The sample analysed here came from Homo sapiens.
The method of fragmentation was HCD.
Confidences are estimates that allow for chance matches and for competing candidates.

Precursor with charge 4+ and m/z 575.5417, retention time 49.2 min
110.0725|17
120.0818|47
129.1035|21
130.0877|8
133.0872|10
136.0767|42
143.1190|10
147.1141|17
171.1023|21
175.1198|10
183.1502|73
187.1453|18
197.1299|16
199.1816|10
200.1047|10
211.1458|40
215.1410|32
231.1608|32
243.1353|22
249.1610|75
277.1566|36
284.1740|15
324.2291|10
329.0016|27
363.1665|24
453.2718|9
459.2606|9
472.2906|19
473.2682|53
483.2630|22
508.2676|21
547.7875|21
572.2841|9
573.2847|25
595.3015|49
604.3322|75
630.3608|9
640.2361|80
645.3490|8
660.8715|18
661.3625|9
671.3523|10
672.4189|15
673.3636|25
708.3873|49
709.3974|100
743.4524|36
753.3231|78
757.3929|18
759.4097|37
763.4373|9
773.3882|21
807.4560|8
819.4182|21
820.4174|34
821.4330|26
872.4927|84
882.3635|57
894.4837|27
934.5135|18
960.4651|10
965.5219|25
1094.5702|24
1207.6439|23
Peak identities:
147.1141  y1 +K
284.1740  y2 +H
508.2676  y4 +SH
595.3015  y5 +S
708.3873  y6 +L
807.4560  y7 +V
894.4837  y8 +S
965.5219  y9 +A
483.2630  y9^2
1094.5702  y10 +E
547.7875  y10^2
1207.6439  y11 +L
604.3322  y11^2
660.8715  y12^2 +I
709.3974  y13^2 +P
473.2682  y13^3
640.2361  b6
753.3231  b7 +L
882.3635  b8 +E
129.1035  y1-H2O
130.0877  y1-NH3
183.1502  internal-PI-CO
211.1458  internal-PI
215.1410  internal-LE-CO
243.1353  internal-LE
324.2291  internal-PIL
453.2718  internal-LEPI
110.0725  imm. H
Potential peptides:
1. DSHQGDLEPILEASVLSSHHK, probability 99%
Mods: none; Precursor error: +5.9 ppm; Intensity explained: 54%; Taxon: Homo sapiens; Precursor neutral mass: 2298.138 Da; Stretches of unproven order: D1-D6, S18-H19